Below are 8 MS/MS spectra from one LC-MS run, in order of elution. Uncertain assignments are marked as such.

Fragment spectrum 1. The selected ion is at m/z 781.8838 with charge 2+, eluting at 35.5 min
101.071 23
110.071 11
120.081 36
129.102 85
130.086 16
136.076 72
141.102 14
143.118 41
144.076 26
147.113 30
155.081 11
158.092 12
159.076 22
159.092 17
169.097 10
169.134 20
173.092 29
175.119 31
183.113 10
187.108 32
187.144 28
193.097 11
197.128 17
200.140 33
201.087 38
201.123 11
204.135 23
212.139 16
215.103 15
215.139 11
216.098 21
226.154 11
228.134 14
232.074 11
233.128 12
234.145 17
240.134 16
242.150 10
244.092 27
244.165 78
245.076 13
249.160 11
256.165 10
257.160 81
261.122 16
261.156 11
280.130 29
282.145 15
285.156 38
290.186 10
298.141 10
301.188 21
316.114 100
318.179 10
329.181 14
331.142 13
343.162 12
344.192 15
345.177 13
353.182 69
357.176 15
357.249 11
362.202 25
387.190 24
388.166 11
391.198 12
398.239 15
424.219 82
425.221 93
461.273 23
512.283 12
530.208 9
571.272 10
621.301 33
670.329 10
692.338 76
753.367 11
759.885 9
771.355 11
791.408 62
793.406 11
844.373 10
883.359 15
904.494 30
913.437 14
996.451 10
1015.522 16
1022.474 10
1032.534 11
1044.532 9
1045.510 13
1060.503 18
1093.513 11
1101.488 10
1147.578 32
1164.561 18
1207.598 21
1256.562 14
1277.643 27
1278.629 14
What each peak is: 147.113 [y1] | 234.145 [y2] | 362.202 [y3] | 461.273 [y4] | 621.301 [y5] | 692.338 [y6] | 791.408 [y7] | 904.494 [y8] | 1147.578 [y10] | 201.087 [b2] | 316.114 [b3] | 530.208 [b5] | 771.355 [b7] | 1101.488 [b10] | 129.102 [y1-H2O] | 130.086 [y1-NH3] | 344.192 [y3-H2O] | 345.177 [y3-NH3] | 1015.522 [y9-NH3] | 173.092 [a2] | 331.142 [VAC(cam) internal] | 343.162 [VDQ internal] | 357.176 [DQL internal] | 388.166 [C(cam)VQ internal] | 101.071 [Imm-Q]
Top hit: AEDVDQLVAC(cam)VQSK as its M+1 isotope
Reliability: 0.99
Also possible: nothing close
Monoisotopic mass: 1560.7454 Da; Matched intensity: 32%; Organism: Equus caballus; Order not fixed by the main ion series: A1-E2

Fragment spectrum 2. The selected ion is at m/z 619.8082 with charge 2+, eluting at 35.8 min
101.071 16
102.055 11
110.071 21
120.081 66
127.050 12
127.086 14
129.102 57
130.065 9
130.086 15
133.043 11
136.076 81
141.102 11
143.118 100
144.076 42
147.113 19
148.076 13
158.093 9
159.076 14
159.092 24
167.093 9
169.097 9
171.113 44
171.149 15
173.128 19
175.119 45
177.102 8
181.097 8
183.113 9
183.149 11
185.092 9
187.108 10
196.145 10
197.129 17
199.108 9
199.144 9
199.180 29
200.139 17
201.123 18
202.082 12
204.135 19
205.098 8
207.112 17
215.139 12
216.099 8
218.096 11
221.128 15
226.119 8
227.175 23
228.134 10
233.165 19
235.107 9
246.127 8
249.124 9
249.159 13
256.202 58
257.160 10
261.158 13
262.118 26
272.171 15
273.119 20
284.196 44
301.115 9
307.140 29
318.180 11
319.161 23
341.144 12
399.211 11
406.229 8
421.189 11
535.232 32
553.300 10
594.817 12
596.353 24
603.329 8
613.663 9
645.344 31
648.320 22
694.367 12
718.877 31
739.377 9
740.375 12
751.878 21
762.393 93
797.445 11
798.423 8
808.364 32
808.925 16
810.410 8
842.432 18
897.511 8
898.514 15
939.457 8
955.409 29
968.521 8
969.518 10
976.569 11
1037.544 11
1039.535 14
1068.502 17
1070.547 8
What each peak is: 147.113 [y1] | 319.161 [y2] | 535.232 [y4] | 648.320 [y5] | 955.409 [y7] | 1068.502 [y8] | 171.113 [b2] | 284.196 [b3] | 129.102 [y1-H2O] | 130.086 [y1-NH3] | 143.118 [a2] | 256.202 [a3] | 421.189 [LFC(cam) internal] | 102.055 [Imm-E] | 120.081 [Imm-F] | 133.043 [Imm-C(cam)]
Top hit: AVLFC(cam)LSED(cam)K
Reliability: 0.75
Also possible: something else (prob. 0.25)

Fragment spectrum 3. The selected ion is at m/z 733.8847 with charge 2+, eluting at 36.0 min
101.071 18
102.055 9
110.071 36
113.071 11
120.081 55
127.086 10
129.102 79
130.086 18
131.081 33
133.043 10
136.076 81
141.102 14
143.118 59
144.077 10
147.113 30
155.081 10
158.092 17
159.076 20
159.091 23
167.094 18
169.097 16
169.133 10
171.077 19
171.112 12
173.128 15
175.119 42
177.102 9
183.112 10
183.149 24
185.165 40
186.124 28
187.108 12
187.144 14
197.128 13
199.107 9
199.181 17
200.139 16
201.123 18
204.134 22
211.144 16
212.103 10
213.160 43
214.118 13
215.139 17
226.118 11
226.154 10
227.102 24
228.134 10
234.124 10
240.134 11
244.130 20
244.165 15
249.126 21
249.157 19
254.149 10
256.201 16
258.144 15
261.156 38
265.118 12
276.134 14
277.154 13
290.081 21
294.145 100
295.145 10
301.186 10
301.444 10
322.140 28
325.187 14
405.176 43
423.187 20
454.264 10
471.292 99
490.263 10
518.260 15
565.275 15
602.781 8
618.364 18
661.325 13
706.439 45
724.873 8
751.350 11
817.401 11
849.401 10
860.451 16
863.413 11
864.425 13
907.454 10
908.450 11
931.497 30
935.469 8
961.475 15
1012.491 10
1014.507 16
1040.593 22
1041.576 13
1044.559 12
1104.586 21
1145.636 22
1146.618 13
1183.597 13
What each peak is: 147.113 [y1] | 261.156 [y2] | 471.292 [y4] | 618.364 [y5] | 931.497 [y8] | 1145.636 [y10] | 159.076 [b1] | 322.140 [b2] | 423.187 [b3] | 849.401 [b7] | 129.102 [y1-H2O] | 130.086 [y1-NH3] | 244.130 [y2-NH3] | 454.264 [y4-NH3] | 405.176 [b3-H2O] | 518.260 [b4-H2O] | 131.081 [a1] | 294.145 [a2] | 724.873 [p-H2O(2+)] | 325.187 [PLN internal] | 101.071 [Imm-Q] | 120.081 [Imm-F] | 136.076 [Imm-Y]
Top hit: (cam)-TYTIANQFPLNK
Reliability: 0.85
Also possible: something else (prob. 0.15)
Monoisotopic mass: 1465.7565 Da; Matched intensity: 39%; Order not fixed by the main ion series: A5-Q7, P9-L10

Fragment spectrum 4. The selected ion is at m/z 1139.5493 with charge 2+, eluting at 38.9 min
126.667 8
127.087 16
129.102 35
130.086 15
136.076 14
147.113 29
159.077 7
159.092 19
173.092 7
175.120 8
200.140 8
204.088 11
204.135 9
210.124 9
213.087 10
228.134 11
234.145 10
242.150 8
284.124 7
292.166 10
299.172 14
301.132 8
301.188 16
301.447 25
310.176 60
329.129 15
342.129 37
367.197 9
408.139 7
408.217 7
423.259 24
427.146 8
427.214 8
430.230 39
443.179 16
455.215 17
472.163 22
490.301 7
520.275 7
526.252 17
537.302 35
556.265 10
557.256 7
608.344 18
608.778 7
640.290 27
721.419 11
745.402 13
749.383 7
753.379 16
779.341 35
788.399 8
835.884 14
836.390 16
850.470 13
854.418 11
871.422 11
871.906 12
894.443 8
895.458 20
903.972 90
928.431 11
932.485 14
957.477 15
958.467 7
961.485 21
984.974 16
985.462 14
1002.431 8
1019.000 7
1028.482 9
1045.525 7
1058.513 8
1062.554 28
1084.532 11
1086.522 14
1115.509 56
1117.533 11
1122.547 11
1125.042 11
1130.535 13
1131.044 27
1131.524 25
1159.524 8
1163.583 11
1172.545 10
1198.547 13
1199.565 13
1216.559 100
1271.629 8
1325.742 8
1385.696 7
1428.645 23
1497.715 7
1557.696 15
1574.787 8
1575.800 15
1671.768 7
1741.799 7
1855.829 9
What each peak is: 147.113 [y1] | 310.176 [y2] | 423.259 [y3] | 537.302 [y4] | 608.344 [y5] | 721.419 [y6] | 850.470 [y7] | 1062.554 [y9] | 1163.583 [y10] | 903.972 [y15(2+)] | 961.485 [y16(2+)] | 1019.000 [y17(2+)] | 472.163 [b4] | 1002.431 [b8] | 1115.509 [b9] | 1216.559 [b10] | 608.778 [b10(2+)] | 1428.645 [b12] | 1557.696 [b13] | 779.341 [b13(2+)] | 835.884 [b14(2+)] | 1741.799 [b15] | 871.422 [b15(2+)] | 1855.829 [b16] | 928.431 [b16(2+)] | 984.974 [b17(2+)] | 129.102 [y1-H2O] | 130.086 [y1-NH3] | 292.166 [y2-H2O] | 520.275 [y4-NH3] | 1045.525 [y9-NH3] | 895.458 [y15-NH3(2+)] | 1058.513 [y18-H2O(2+)] | 1198.547 [b10-H2O] | 1130.535 [p-H2O(2+)] | 1131.044 [p-NH3(2+)] | 200.140 [NL-CO internal] | 213.087 [PD internal] | 228.134 [NL internal] | 299.172 [LAN internal] | 342.129 [PDE internal] | 443.179 [TPDE internal] | 455.215 [PDEL internal] | 526.252 [PDELA internal] | 640.290 [PDELAN internal] | 745.402 [PNRYIT internal] | 136.076 [Imm-Y] | 836.390 [b14(2+) isotope]
Top hit: (cam)-SPDDPNRYITPDELANLYK
Reliability: 0.30
Also possible: SPD(cam)DPNRYITPDELANLYK (prob. 0.20); something else (prob. 0.50)
The peaks do not settle the modification site.

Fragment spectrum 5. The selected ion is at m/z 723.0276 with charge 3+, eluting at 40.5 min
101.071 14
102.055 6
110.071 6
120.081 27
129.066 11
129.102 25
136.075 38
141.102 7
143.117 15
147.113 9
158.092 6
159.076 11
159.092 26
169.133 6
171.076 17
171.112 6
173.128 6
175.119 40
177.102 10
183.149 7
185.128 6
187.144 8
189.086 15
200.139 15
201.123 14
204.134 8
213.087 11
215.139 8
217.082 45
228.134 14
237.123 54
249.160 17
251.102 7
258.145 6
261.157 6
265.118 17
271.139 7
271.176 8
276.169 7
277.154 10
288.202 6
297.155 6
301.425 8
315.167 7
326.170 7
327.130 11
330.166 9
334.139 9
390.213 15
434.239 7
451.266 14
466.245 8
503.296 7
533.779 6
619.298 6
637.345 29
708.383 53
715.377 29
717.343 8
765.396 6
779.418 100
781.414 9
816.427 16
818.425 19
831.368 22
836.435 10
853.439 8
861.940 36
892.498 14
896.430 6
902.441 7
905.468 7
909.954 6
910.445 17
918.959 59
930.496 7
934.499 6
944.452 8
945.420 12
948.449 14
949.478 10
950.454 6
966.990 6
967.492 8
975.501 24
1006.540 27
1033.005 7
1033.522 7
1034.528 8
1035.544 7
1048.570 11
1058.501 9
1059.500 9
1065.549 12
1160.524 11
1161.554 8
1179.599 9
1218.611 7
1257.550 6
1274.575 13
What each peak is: 175.119 [y1] | 288.202 [y2] | 451.266 [y3] | 637.345 [y4] | 708.383 [y5] | 779.418 [y6] | 390.213 [y6(2+)] | 892.498 [y7] | 1006.540 [y8] | 818.425 [y13(2+)] | 861.940 [y14(2+)] | 918.959 [y15(2+)] | 975.501 [y16(2+)] | 217.082 [b2] | 330.166 [b3] | 948.449 [b8] | 1160.524 [b10] | 1274.575 [b11] | 158.092 [y1-NH3] | 271.176 [y2-NH3] | 434.239 [y3-NH3] | 909.954 [y15-H2O(2+)] | 910.445 [y15-NH3(2+)] | 966.990 [y16-NH3(2+)] | 1257.550 [b11-NH3] | 189.086 [a2] | 185.128 [IA internal] | 200.139 [IN-CO internal] | 213.087 [PD internal] | 228.134 [IN internal] | 249.160 [YL-CO internal] | 277.154 [YL internal] | 297.155 [INS-H2O internal] | 315.167 [INS internal] | 327.130 [NPD internal] | 120.081 [Imm-F] | 136.075 [Imm-Y] | 159.092 [Imm-W] | 967.492 [y16-NH3(2+) isotope]
Top hit: TDINSFRNPDNIAAWYLR as its M+1 isotope
Reliability: 0.99
Also possible: nothing close
Monoisotopic mass: 2165.0654 Da; Matched intensity: 56%; Organism: Equus caballus; Order not fixed by the main ion series: T1-D2, F6-N8, P9-D10

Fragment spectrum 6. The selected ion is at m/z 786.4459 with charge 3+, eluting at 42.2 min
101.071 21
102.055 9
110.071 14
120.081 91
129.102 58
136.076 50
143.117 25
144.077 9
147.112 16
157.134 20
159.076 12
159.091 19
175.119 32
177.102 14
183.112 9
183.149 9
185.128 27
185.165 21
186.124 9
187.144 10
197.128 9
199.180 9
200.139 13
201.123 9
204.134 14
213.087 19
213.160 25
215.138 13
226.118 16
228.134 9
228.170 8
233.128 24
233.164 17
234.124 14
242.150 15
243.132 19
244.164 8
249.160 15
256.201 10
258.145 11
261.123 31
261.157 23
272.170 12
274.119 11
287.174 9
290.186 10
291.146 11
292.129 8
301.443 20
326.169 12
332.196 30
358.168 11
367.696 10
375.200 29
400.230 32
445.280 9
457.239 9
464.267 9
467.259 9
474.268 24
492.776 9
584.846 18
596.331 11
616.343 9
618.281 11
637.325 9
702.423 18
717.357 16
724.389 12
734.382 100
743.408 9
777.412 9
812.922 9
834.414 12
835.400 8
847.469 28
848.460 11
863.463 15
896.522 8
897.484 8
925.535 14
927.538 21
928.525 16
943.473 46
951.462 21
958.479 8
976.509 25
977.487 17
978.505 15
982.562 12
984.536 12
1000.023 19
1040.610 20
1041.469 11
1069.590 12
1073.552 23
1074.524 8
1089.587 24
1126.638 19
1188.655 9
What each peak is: 147.112 [y1] | 261.157 [y2] | 375.200 [y3] | 474.268 [y4] | 637.325 [y5] | 734.382 [y6] | 367.696 [y6(2+)] | 847.469 [y7] | 976.509 [y8] | 1089.587 [y9] | 1188.655 [y10] | 185.128 [b2] | 332.196 [b3] | 445.280 [b4] | 702.423 [b6] | 927.538 [b8] | 464.267 [b8(2+)] | 1040.610 [b9] | 584.846 [b10(2+)] | 129.102 [y1-H2O] | 358.168 [y3-NH3] | 457.239 [y4-NH3] | 717.357 [y6-NH3] | 982.562 [b17-H2O(2+)] | 157.134 [a2] | 467.259 [PQIQ internal] | 101.071 [Imm-Q] | 102.055 [Imm-E] | 120.081 [Imm-F] | 136.076 [Imm-Y]
Top hit: LAFIKEPQIQVLELPYVNNK as its M+1 isotope
Reliability: 0.98
Also possible: nothing close
Monoisotopic mass: 2355.3202 Da; Matched intensity: 43%; Organism: Equus caballus; Order not fixed by the main ion series: L1-A2, K5-E6, P7-Q8

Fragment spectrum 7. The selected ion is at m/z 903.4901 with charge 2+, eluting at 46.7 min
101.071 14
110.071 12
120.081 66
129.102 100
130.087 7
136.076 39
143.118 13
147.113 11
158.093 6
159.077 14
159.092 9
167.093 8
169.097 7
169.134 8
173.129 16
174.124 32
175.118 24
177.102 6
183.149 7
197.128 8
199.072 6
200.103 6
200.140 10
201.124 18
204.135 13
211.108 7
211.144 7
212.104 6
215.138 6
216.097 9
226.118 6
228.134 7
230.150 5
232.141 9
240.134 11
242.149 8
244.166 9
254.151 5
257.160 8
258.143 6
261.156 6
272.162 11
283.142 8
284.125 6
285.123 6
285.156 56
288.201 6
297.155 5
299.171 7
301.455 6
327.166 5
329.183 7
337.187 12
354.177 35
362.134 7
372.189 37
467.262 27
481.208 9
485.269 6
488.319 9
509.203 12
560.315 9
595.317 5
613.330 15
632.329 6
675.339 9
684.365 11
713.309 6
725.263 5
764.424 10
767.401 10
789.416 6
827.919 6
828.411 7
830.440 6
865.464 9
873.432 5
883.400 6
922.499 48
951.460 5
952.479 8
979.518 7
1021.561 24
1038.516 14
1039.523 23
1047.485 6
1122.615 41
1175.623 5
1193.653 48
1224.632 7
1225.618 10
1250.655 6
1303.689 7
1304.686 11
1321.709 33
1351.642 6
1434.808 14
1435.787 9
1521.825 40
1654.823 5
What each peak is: 175.118 [y1] | 288.201 [y2] | 488.319 [y4] | 764.424 [y6] | 865.464 [y7] | 922.499 [y8] | 1021.561 [y9] | 1122.615 [y10] | 1193.653 [y11] | 1321.709 [y12] | 1434.808 [y13] | 1521.825 [y14] | 285.156 [b2] | 372.189 [b3] | 485.269 [b4] | 613.330 [b5] | 684.365 [b6] | 158.093 [y1-NH3] | 1175.623 [y11-H2O] | 1303.689 [y12-H2O] | 1304.686 [y12-NH3] | 354.177 [b3-H2O] | 467.262 [b4-H2O] | 595.317 [b5-H2O] | 767.401 [b7-H2O] | 129.102 [a1] | 257.160 [a2] | 159.077 [GT internal] | 173.129 [SL-CO internal] | 200.103 [QA internal] | 201.124 [SL internal] | 216.097 [QS internal] | 240.134 [TVG-H2O internal] | 242.149 [LQ internal] | 254.151 [ATV-H2O internal] | 258.143 [TVG internal] | 272.162 [ATV internal] | 329.183 [QSL internal] | 101.071 [Imm-Q] | 120.081 [Imm-F]
Top hit: (cam)-VQSLQATVGTFESILR
Reliability: 0.70
Also possible: something else (prob. 0.30)

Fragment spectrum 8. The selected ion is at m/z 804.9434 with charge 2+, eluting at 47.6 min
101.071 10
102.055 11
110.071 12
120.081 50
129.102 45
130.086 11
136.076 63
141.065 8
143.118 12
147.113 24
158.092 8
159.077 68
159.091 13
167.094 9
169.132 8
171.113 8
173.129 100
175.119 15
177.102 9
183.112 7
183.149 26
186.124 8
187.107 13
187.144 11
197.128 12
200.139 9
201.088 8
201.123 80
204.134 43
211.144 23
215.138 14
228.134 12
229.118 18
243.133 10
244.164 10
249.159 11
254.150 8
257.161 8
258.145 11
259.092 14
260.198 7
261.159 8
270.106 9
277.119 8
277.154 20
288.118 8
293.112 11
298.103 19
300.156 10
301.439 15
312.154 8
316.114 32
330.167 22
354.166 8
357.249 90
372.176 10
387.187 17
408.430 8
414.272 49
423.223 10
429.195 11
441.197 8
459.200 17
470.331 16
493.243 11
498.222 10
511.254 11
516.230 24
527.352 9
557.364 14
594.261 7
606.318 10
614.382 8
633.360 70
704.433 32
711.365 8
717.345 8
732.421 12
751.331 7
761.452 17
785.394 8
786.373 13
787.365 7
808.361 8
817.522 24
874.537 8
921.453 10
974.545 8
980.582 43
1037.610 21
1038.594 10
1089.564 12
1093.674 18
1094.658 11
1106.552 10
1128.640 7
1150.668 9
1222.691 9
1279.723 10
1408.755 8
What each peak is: 147.113 [y1] | 260.198 [y2] | 357.249 [y3] | 470.331 [y4] | 557.364 [y5] | 704.433 [y6] | 817.522 [y7] | 980.582 [y8] | 1093.674 [y9] | 1279.723 [y10] | 1408.755 [y11] | 201.123 [b2] | 330.167 [b3] | 516.230 [b4] | 129.102 [y1-H2O] | 130.086 [y1-NH3] | 183.112 [b2-H2O] | 312.154 [b3-H2O] | 498.222 [b4-H2O] | 173.129 [a2] | 429.195 [LEE(cam) internal] | 511.254 [YLFS internal] | 102.055 [Imm-E] | 120.081 [Imm-F] | 136.076 [Imm-Y]
Top hit: SLEE(cam)IYLFSLPIK
Reliability: 0.70
Also possible: SLE(cam)EIYLFSLPIK (prob. 0.05); something else (prob. 0.25)
The peaks do not settle the modification site.

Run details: The sample derives from Equus caballus. The study examines how the proteome and transcriptome of the equine embryo change during maternal recognition of pregnancy. Embryos were collected by uterine flushing from mares on days 10 to 13 after ovulation, and proteins were compared mainly between small (≤5 mm) and large (≥7 mm) embryos. The sample: material: embryo (conceptus). Digested with trypsin. Fragmentation by HCD; spectra measured on Q Exactive HF.